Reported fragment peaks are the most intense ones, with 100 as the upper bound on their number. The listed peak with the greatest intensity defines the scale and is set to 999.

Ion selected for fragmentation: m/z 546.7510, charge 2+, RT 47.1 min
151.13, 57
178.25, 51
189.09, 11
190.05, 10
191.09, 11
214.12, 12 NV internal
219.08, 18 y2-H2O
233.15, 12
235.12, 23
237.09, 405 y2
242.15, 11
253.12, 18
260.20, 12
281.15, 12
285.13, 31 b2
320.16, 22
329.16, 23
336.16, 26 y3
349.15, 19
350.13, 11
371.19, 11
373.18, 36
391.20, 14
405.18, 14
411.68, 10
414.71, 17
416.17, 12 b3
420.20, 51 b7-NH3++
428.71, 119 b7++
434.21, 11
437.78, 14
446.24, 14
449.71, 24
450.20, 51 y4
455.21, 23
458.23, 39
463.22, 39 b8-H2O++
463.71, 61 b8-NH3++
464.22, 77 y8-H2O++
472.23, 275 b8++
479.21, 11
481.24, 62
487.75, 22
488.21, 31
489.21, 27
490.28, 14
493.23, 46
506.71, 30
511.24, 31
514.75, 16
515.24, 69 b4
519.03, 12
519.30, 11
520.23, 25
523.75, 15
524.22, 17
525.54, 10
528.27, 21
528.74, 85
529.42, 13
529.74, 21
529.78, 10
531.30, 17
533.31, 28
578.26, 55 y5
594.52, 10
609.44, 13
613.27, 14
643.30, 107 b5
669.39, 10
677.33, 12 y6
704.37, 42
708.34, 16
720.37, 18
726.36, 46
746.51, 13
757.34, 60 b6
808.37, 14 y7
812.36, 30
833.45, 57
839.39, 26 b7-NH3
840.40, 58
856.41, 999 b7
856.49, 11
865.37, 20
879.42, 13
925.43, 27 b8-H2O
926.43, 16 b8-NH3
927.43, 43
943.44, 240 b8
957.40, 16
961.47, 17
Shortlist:
1. FHMVQNVSM: 99%
Calculated mass: 1091.4892 Da | Precursor mass error: -1.6 ppm | Matched intensity: 64% | Bond coverage: 7 of 8 | Measured neutral mass: 1091.487 Da

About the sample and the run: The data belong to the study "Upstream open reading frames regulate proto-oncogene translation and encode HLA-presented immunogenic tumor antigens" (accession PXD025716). Organism(s): Homo sapiens. Sample conditions: material: CD34-enriched hematopoietic progenitor cells from mobilized blood; clinical group: benign (no hematological malignancy); extract: HLA class I peptides (W6/32 immunoaffinity); method: nano-LC-MS/MS, Orbitrap Fusion Lumos, CID, positive. Protease digestion: not performed. These are CID spectra.